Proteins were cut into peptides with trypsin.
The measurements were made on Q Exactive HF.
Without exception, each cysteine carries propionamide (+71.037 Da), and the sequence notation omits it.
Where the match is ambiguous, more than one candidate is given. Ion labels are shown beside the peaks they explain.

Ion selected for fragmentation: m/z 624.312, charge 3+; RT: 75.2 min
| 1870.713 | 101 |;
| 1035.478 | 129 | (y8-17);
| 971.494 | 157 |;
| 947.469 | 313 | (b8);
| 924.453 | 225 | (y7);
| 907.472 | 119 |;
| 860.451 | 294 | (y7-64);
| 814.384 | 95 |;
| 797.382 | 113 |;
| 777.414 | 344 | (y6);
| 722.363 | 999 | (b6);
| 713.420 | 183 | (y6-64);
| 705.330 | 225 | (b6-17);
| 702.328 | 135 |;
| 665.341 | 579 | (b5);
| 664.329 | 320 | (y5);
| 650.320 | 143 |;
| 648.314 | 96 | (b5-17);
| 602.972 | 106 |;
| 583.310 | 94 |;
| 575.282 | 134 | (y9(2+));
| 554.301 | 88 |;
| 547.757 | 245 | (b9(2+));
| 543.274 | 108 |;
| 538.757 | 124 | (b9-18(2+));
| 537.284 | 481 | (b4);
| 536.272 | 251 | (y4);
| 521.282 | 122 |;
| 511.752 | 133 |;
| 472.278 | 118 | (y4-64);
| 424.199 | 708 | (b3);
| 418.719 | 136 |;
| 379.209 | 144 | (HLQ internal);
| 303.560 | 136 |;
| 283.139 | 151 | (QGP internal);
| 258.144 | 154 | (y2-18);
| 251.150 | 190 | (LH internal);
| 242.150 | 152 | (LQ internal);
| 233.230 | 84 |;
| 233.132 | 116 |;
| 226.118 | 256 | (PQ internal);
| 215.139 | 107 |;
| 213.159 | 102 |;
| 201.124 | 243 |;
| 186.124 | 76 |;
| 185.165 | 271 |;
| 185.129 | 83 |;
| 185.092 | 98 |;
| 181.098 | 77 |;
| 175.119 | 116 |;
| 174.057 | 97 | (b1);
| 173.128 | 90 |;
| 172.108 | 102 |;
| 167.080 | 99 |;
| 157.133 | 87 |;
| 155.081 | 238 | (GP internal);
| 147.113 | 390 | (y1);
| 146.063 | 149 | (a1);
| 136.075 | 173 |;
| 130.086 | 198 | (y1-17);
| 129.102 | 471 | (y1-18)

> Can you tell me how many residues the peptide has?
15 residues.

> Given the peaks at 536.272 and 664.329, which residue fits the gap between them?
Observed 128.057, residue mass 128.059, matched to glutamine (Q).

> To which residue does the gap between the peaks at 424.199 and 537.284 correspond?
Gap of 113.085 observed, consistent with residue mass 113.084 for leucine or isoleucine (L/I).

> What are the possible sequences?
[Acetyl]-MLHLQGPQM[Oxidation]LQM[Oxidation]LEK, probability 0.99